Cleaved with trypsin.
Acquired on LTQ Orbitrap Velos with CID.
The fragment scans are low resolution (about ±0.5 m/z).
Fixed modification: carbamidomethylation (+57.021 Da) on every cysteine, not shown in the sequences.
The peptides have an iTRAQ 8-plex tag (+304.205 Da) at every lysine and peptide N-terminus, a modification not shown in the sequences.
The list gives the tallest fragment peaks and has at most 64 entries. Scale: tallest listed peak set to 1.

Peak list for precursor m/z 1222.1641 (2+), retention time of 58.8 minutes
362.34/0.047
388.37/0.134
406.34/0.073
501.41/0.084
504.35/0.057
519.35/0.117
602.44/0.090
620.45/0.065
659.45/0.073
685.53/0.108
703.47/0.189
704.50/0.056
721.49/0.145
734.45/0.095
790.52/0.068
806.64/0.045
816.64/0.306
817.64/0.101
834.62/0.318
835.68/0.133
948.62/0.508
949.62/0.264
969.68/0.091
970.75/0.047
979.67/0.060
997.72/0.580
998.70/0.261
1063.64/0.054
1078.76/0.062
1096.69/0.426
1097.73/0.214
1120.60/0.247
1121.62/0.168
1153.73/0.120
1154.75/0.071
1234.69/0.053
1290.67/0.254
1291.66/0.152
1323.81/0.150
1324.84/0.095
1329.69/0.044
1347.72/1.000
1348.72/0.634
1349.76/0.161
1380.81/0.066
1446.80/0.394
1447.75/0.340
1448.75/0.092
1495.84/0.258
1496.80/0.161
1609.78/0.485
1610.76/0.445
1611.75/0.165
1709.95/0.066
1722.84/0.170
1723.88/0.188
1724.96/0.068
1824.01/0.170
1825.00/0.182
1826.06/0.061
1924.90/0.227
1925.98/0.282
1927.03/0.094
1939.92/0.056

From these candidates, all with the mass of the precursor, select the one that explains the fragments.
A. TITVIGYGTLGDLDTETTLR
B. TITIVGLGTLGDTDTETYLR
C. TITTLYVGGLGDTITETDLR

TITTLYVGGLGDTITETDLR, listed as C. Matches among the b and y ions: 17 for A, 9 for B and 25 for C.

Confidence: secure, 99%
Peak labels:
- y13, 1347.72
- y13 isotope, 1348.72
- b6, 997.72
- y8, 948.62
- y15, 1609.78
- y15 isotope, 1610.76
- b7, 1096.69
- y14, 1446.80
- y14 isotope, 1447.75
- b5, 834.62
- b5-H2O, 816.64
- y18 isotope, 1925.98
- y8 isotope, 949.62
- b6 isotope, 998.70
- b12, 1495.84
- y12, 1290.67
- y10, 1120.60
- y18, 1924.90
- b7 isotope, 1097.73
- b4-H2O, 703.47
- y16 isotope, 1723.88
- y17 isotope, 1825.00
- y16, 1722.84
- y17, 1824.01
- y10 isotope, 1121.62
- b12 isotope, 1496.80
- y12 isotope, 1291.66
- b10, 1323.81
- b4, 721.49
- b5 isotope, 835.68
- b8, 1153.73
- b2, 519.35
- b5-H2O isotope, 817.64
- b10 isotope, 1324.84
- y6, 734.45
- a6, 969.68
- b3-H2O, 602.44
- b2-H2O, 501.41
- b1, 406.34
- b8 isotope, 1154.75
- b14, 1709.95
- b11, 1380.81
- b3, 620.45
- b7-H2O, 1078.76
- b6-H2O, 979.67
- y4, 504.35
- y9, 1063.64
- a5, 806.64
- y13-H2O, 1329.69